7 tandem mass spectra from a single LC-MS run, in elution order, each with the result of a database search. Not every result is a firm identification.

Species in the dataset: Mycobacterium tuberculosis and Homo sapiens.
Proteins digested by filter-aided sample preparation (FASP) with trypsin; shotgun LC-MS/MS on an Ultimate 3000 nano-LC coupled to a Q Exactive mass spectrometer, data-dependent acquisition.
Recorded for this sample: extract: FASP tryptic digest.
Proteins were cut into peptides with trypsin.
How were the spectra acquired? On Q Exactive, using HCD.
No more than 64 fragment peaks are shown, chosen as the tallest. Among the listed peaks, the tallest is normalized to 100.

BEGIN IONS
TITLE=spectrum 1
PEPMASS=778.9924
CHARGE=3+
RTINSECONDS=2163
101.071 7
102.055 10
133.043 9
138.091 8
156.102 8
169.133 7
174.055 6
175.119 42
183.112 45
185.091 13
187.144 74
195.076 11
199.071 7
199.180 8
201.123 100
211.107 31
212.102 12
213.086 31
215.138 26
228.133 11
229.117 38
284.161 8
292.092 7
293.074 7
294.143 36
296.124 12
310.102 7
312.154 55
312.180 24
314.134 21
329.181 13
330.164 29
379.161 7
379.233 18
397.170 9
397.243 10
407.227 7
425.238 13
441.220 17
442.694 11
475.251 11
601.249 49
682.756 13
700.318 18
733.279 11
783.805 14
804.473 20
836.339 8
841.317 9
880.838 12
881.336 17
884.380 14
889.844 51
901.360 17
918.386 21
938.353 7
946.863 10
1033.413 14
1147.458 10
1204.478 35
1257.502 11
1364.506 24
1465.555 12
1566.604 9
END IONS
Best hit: EVTINPDTTC[Carbamidomethyl]GNDW[Dioxidation]VC[Carbamidomethyl]EHR - fairly confident
Elemental formula: C94H143N29O37S2
Monoisotopic mass: 2333.9641 Da
Precursor mass error: -3.7 ppm
Peak labels: y1 +R at 175.12; y2 +H at 312.18; y3 +E at 441.22; y4 +C[Carbamidomethyl] at 601.25; y5 +V at 700.32; y6 +W[Dioxidation] at 918.39; y7 +D at 1033.41; y8 +N at 1147.46; y9 +G at 1204.48; y10 +C[Carbamidomethyl] at 1364.51; y10++ at 682.76; y11 +T at 1465.56; y11++ at 733.28; y12 +T at 1566.60; y12++ at 783.81; y13++ +D at 841.32; y14++ +P at 889.84; y15++ +N at 946.86; b2 +EV at 229.12; b3 +T at 330.16; y6-NH3 at 901.36; y14-H2O++ at 880.84; y14-NH3++ at 881.34; y15-NH3++ at 938.35; b2-H2O at 211.11; b3-H2O at 312.15; b4-H2O at 425.24; a1 at 102.06; a2 at 201.12; internal PD-CO at 185.09; internal TI-CO at 187.14; internal NP at 212.10; internal PD at 213.09; internal TI at 215.14; internal IN at 228.13; internal PDT-H2O at 296.12; internal PDT at 314.13; internal TIN at 329.18; imm C(cam) at 133.04

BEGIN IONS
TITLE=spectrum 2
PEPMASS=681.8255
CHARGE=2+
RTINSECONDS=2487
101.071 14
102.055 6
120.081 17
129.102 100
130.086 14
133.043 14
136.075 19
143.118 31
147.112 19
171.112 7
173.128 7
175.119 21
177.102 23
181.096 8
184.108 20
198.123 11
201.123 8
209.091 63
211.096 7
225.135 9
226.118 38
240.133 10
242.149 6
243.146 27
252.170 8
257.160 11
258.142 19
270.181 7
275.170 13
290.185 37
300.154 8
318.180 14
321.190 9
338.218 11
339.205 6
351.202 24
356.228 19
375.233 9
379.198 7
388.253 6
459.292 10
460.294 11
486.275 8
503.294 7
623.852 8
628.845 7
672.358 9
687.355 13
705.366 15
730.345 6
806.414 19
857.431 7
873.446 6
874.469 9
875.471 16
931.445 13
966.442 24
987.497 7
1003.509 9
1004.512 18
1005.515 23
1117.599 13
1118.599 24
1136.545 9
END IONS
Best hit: EPGLC[Carbamidomethyl]TW[Oxidation]QSLR - fairly confident
Elemental formula: C58H91N17O19S
Monoisotopic mass: 1361.6398 Da
Precursor mass error: -2.4 ppm
Protein's organism: Homo sapiens
Peak labels: y1 +R at 175.12; y3 +SL at 375.23; y4 +Q at 503.29; y5 +W[Oxidation] at 705.37; y6 +T at 806.41; y7 +C[Carbamidomethyl] at 966.44; y9 +GL at 1136.55; y5-H2O at 687.36; b2-H2O at 209.09; b4-H2O at 379.20; a1 at 102.06; imm Q at 101.07; imm C(cam) at 133.04

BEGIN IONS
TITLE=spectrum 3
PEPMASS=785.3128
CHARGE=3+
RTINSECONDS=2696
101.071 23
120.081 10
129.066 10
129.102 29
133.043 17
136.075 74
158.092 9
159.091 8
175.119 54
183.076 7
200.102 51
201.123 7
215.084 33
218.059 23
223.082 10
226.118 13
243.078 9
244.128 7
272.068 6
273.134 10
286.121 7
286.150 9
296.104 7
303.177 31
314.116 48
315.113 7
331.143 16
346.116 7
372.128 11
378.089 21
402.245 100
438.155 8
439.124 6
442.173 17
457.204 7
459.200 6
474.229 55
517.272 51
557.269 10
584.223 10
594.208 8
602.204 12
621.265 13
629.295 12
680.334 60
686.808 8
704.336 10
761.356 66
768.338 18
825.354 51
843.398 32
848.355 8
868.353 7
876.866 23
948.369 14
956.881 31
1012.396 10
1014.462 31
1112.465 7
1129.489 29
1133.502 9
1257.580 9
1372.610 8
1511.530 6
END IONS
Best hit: C[Carbamidomethyl]VAQ[Ammonia-loss]C[Carbamidomethyl]GC[Carbamidomethyl]YDKDGNYYDVGAR - leaning
Peak labels: y1 +R at 175.12; y3 +GA at 303.18; y4 +V at 402.25; y5 +D at 517.27; y6 +Y at 680.33; y7 +Y at 843.40; y9 +GN at 1014.46; y10 +D at 1129.49; y11 +K at 1257.58; y11++ at 629.30; y12 +D at 1372.61; y12++ at 686.81; y13++ +Y at 768.34; y14++ +C[Carbamidomethyl] at 848.36; y15++ +G at 876.87; y16++ +C[Carbamidomethyl] at 956.88; y17++ +Q[Ammonia-loss] at 1012.40; b3 +C[Carbamidomethyl]VA at 331.14; b4 +Q[Ammonia-loss] at 442.17; b5 +C[Carbamidomethyl] at 602.20; b13 at 1511.53; y1-NH3 at 158.09; y3-NH3 at 286.15; y10-NH3 at 1112.47; y15-NH3++ at 868.35; y16-NH3++ at 948.37; a1 at 133.04; internal GA-CO at 101.07; internal GA at 129.07; internal AQ[Ammonia-loss] at 183.08; internal C[Carbamidomethyl]G at 218.06; internal DK at 244.13; internal Q[Ammonia-loss]C[Carbamidomethyl] at 272.07; internal C[Carbamidomethyl]GC[Carbamidomethyl] at 378.09; internal C[Carbamidomethyl]YD at 439.12; imm Y at 136.08

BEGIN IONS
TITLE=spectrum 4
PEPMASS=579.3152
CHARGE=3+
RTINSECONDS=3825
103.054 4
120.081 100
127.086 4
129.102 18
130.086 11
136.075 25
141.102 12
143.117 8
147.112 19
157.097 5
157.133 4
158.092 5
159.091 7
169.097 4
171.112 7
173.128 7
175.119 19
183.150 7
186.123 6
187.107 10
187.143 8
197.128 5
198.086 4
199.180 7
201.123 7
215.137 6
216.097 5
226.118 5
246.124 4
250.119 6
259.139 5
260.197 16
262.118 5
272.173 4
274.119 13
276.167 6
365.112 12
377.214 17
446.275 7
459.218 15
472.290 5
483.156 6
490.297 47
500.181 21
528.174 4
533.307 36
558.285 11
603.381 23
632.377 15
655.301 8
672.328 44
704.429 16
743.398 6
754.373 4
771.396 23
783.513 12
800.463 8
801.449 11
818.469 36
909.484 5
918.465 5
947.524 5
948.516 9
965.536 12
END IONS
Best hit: [Carbamidomethyl]-KGTDVNVFNTILTTR - doubtful; or KGTD[Carbamidomethyl]VNVFNTILTTR - doubtful; or K[Carbamidomethyl]GTDVNVFNTILTTR - doubtful
Peak labels (first sequence): y1 +R at 175.12; y2 +T at 276.17; y3 +T at 377.21; y4 +L at 490.30; y5 +I at 603.38; y6 +T at 704.43; y7 +N at 818.47; y8 +F at 965.54; b1 +[Carbamidomethyl]-K at 186.12; b4 +GTD at 459.22; b5 +V at 558.29; b6 +N at 672.33; b7 +V at 771.40; b8 +F at 918.47; y1-NH3 at 158.09; y2-NH3 at 259.14; y4-H2O at 472.29; y7-H2O at 800.46; y7-NH3 at 801.45; y8-H2O at 947.52; y8-NH3 at 948.52; b2-NH3 at 226.12; b6-NH3 at 655.30; b7-NH3 at 754.37; a7 at 743.40; internal TI-CO at 187.14; internal TI-H2O at 197.13; internal NT-H2O at 198.09; internal TI at 215.14; internal NT at 216.10; internal FN at 262.12; imm F at 120.08

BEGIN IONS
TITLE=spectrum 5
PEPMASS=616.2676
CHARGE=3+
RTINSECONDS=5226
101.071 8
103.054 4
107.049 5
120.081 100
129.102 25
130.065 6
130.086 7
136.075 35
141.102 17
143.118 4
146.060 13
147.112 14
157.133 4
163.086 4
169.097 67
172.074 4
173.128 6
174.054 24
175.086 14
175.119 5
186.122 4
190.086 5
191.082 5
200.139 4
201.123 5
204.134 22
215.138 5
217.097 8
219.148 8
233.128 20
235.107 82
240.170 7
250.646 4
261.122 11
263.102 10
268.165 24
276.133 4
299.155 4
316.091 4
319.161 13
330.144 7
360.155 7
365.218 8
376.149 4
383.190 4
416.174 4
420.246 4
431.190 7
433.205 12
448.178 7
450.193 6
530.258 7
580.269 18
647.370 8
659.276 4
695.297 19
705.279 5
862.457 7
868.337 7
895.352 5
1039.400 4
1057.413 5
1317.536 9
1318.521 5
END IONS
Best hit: DFPAVPYSGW[Dioxidation]DFNDGK - fairly confident
Elemental formula: C85H111N19O28
Monoisotopic mass: 1845.7846 Da
Precursor mass error: -2.0 ppm
Peak labels: y1 +K at 147.11; y2 +G at 204.13; y3 +D at 319.16; y4 +N at 433.21; y5 +F at 580.27; y6 +D at 695.30; y9 +SGW[Dioxidation] at 1057.41; y11 +PY at 1317.54; y11++ at 659.28; b2 +DF at 263.10; b3 +P at 360.16; b4 +A at 431.19; b5 +V at 530.26; y1-H2O at 129.10; y1-NH3 at 130.09; y2-H2O at 186.12; y4-NH3 at 416.17; y7-H2O at 895.35; y7-H2O++ at 448.18; y9-H2O at 1039.40; a2 at 235.11; internal PA-CO at 141.10; internal PA at 169.10; internal PY-CO at 233.13; internal PY at 261.12; internal PAV at 268.17; internal PAVP at 365.22; imm F at 120.08; imm Y at 136.08

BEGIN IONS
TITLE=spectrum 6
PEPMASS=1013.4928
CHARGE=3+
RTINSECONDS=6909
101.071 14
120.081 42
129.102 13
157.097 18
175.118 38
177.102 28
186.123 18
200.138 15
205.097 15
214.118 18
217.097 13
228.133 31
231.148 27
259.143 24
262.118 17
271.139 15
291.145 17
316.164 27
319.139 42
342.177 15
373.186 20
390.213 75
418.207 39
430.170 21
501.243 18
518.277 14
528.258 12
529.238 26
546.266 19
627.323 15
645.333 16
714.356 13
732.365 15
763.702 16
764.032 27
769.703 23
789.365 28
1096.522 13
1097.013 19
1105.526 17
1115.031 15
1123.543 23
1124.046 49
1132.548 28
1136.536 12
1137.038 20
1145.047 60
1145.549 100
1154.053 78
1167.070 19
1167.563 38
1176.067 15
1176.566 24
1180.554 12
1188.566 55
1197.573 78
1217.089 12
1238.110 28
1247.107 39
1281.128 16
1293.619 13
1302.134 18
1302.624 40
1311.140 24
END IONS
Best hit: GFGGVQVSPPNENVAIYNPFRPWWER with a sodium ion in place of a proton (+21.982 Da) (unlocalised) - tentative
Peak labels: y1 +R at 175.12; y17++ at 1105.53; y18++ +P at 1154.05; y19++ +S at 1197.57; y20++ +V at 1247.11; y21++ +Q at 1311.14; b2 +GF at 205.10; b3 +G at 262.12; b4 +G at 319.14; b5 +V at 418.21; b6 +Q at 546.27; b7 +V at 645.33; b8 +S at 732.37; y17-H2O++ at 1096.52; y17-NH3++ at 1097.01; y18-H2O++ at 1145.05; y18-NH3++ at 1145.55; y19-H2O++ at 1188.57; y20-H2O++ at 1238.11; y21-H2O++ at 1302.13; y21-NH3++ at 1302.62; b6-H2O at 528.26; b6-NH3 at 529.24; b7-H2O at 627.32; b8-H2O at 714.36; a2 at 177.10; a4 at 291.15; a5 at 390.21; internal GV-CO at 129.10; internal GV at 157.10; internal NV-CO at 186.12; internal VQ-CO at 200.14; internal NV at 214.12; internal VQ at 228.13; internal GGVQ at 342.18; imm Q at 101.07; imm F at 120.08

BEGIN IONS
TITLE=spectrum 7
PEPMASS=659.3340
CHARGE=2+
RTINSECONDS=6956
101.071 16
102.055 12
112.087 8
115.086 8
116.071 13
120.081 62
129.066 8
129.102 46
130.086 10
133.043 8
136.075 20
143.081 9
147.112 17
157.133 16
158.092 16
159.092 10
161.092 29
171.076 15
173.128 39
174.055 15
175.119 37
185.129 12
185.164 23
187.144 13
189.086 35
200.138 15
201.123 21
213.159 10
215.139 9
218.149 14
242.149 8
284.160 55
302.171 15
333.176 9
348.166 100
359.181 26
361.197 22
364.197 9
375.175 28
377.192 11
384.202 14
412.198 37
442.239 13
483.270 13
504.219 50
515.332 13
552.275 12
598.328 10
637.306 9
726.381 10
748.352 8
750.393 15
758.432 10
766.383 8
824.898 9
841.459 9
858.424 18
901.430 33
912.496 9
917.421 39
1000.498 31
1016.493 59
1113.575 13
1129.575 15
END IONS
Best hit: TVTVP[Oxidation]M[Oxidation]YRYR - doubtful
Peak labels: y1 +R at 175.12; y6 at 917.42; y7 +V at 1016.49; b2 +TV at 201.12; b3 +T at 302.17; y1-NH3 at 158.09; b3-H2O at 284.16; a2 at 173.13; imm R-NH3 at 112.09; imm Y at 136.08